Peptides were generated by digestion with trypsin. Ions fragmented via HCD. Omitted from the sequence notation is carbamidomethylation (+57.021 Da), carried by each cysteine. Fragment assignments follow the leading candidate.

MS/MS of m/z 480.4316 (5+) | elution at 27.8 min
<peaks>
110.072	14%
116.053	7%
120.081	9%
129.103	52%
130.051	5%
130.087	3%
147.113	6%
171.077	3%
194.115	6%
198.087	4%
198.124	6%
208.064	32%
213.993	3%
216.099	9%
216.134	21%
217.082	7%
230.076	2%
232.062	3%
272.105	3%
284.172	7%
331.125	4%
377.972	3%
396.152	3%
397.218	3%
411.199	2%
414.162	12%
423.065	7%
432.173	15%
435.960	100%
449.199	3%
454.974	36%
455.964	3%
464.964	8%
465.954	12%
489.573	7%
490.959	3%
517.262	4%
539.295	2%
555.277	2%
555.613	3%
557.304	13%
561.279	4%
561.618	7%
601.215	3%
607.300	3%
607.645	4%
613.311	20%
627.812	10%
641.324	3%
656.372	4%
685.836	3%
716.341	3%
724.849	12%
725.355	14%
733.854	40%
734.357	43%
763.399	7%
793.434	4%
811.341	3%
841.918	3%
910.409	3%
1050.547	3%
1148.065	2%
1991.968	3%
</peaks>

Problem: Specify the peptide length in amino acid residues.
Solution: Number of residues: 22.

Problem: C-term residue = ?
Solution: K, lysine.

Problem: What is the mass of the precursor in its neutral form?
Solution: 2397.122 Da, found by subtracting 1.00728 from the m/z and multiplying the difference by 5.

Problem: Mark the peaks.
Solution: y1 147.113 | y2 284.172 | y5 557.304 | y6 656.372 | y7 793.434 | y7++ 397.218 | y11++ 627.812 | y13++ 733.854 | y13+++ 489.573 | y15+++ 561.279 | y17+++ 613.311 | b2 217.082 | b3 331.125 | b4 432.173 | y1-H2O 129.103 | y1-NH3 130.087 | y5-H2O 539.295 | y9-NH3++ 517.262 | y13-H2O++ 724.849 | b4-H2O 414.162 | b6-NH3 601.215 | int(TATH) 411.199 | imm. H 110.072 | imm. F 120.081 | y15+++ isotope 561.618 | y13-H2O++ isotope 725.355 | y13++ isotope 734.357

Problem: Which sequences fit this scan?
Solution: TDNTEGVSKPDGFQEHVTATHK, 0.99

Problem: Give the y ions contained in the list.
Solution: y1, y2, y5, y6, y7, y11, y13, y15 and y17.

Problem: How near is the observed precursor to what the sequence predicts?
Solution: Calculated m/z: 480.4312; error: +0.8 ppm.

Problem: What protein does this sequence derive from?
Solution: Chaperonin-containing T-complex member BBS12 (BBS12, Q6ZW61), residues 240 to 261.